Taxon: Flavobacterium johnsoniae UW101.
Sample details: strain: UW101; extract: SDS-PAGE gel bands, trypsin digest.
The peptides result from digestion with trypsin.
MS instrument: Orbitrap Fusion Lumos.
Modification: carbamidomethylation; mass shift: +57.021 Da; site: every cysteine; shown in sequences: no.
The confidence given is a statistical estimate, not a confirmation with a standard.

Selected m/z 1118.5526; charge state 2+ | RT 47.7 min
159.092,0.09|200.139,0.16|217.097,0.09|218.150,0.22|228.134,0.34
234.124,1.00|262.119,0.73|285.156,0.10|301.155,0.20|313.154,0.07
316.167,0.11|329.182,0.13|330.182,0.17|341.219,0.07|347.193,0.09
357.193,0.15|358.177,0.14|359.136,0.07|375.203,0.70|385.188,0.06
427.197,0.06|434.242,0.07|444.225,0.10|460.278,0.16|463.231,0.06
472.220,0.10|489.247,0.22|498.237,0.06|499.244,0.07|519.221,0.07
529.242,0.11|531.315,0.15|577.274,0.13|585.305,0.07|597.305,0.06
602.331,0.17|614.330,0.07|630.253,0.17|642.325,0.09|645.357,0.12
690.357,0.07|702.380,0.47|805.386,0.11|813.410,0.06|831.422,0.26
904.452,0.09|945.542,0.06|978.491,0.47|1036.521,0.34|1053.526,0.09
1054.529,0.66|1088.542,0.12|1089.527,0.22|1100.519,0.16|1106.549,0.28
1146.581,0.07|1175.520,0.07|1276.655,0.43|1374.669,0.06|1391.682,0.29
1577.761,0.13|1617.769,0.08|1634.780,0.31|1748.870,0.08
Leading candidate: NFINLGWDGIQFEGNALEAK
Certainty: near certain
PTMs: none | Theoretical neutral mass: 2235.0960 Da | Matched intensity: 70% | Backbone bonds with an ion: 16 of 19 | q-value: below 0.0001 | Organism: Flavobacterium johnsoniae | Observed mass: 2235.091 Da
Fragment assignments:
  159.092 imm(W)
  200.139 y2-H2O
  218.150 y2
  228.134 internal IN
  234.124 a2
  262.119 b2
  285.156 internal NLG
  329.182 y3-H2O
  341.219 internal INL
  347.193 y3
  357.193 b3-H2O
  358.177 b3-NH3
  359.136 internal GWD
  375.203 b3
  460.278 y4
  472.220 b4-NH3
  489.247 b4
  531.315 y5
  585.305 b5-NH3
  602.331 b5
  642.325 b6-NH3
  645.357 y6
  702.380 y7
  813.410 y8-H2O
  831.422 y8
  978.491 y9
  1088.542 y10-H2O
  1089.527 y10-NH3
  1106.549 y10
  1276.655 y12
  1391.682 y13
  1577.761 y14
  1617.769 y15-NH3
  1634.780 y15